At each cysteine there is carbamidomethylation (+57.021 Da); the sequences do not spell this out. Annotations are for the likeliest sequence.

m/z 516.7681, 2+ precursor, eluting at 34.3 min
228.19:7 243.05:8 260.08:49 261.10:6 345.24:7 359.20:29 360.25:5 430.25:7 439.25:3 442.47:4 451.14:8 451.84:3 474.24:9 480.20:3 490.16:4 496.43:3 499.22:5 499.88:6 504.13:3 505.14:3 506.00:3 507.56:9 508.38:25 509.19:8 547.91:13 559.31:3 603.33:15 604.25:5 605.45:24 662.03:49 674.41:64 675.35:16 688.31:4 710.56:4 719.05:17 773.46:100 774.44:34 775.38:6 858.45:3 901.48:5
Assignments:
* 243.05 = b2-NH3
* 260.08 = b2
* 345.24 = y3
* 359.20 = b3
* 360.25 = b3 iso1
* 430.25 = b4
* 451.14 = y8^2
* 474.24 = y4
* 507.56 = prec-H2O^2
* 559.31 = b5
* 603.33 = y5
* 604.25 = y5 iso1
* 674.41 = y6
* 675.35 = y6 iso1
* 688.31 = b6
* 773.46 = y7
* 774.44 = y7 iso1
* 858.45 = b8
* 901.48 = y8
Candidate: MQVAEEGIR (confidence 99%)
Mods: none | Chemical formula: C42H73N13O15S | Calculated mass: 1031.5070 Da | Mass error: +14.2 ppm | Intensity explained: 65% | Cleavages seen: 7 of 8 | Measured neutral mass: 1031.522 Da | Residues whose order the peaks leave open: G7-I8

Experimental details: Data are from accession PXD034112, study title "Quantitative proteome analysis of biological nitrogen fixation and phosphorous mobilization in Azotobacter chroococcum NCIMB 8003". Sample conditions: organism: Azotobacter chroococcum; strain: NCIMB 8003; material: cells. Proteins were proteolysed with trypsin. Measured on Orbitrap Fusion (CID). Fragment tolerance: 0.5 m/z.